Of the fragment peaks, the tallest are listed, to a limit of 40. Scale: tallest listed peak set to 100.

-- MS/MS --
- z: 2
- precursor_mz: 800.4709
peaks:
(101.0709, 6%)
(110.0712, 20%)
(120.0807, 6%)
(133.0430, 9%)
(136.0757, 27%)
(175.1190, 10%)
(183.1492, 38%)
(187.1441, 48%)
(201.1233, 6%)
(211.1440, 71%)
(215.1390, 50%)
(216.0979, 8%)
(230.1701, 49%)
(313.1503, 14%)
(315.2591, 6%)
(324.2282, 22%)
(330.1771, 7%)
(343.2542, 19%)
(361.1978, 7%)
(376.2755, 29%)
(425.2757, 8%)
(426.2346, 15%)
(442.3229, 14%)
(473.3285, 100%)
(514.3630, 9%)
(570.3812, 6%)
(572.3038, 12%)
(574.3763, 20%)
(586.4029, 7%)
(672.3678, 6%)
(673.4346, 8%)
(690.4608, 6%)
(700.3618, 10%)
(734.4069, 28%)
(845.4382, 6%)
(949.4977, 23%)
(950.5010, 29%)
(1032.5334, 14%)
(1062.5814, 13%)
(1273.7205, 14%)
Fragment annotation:
ion	m/z
y2	473.3285
internal-IP	211.1440
b2	215.1390
whole tag	230.1701
a2	187.1441
internal-IP-CO	183.1492
y1	376.2755
y4	734.4069
y6	949.4977
internal-IIP	324.2282
y3	574.3763
y7	1062.5814
imm C(cam)	133.0430
internal-SQ	216.0979
b4	425.2757
imm Q	101.0709
y5-NH3	845.4382
internal-IS	201.1233
Ranking:
#1 TIIPLISQC[Carbamidomethyl]TPK[TMT6plex] (firm)
Mods: carbamidomethylation on C9 and a TMT 6/10/11-plex tag on K12; Elemental formula: C69[13C]4H127N16[15N]O20S; Calculated monoisotopic mass: 1598.9269 Da; Bond coverage: 8 of 11; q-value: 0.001; Protein match: Malate dehydrogenase, mitochondrial (MDH2, P40926); Position in protein: 204-215; Measured neutral mass: 1598.927 Da

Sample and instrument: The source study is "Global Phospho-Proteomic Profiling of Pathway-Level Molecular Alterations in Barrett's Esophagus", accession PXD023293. Species of origin: Homo sapiens. Experimental condition: material: esophageal biopsy; multiplexed: Barrett's esophagus, paired adjacent normal and non-Barrett's control biopsies. Digested with trypsin. The mass spectrometer used for acquisition was Q Exactive HF-X. Fragment peaks have been charge-reduced to 1+ wherever their charge could be determined.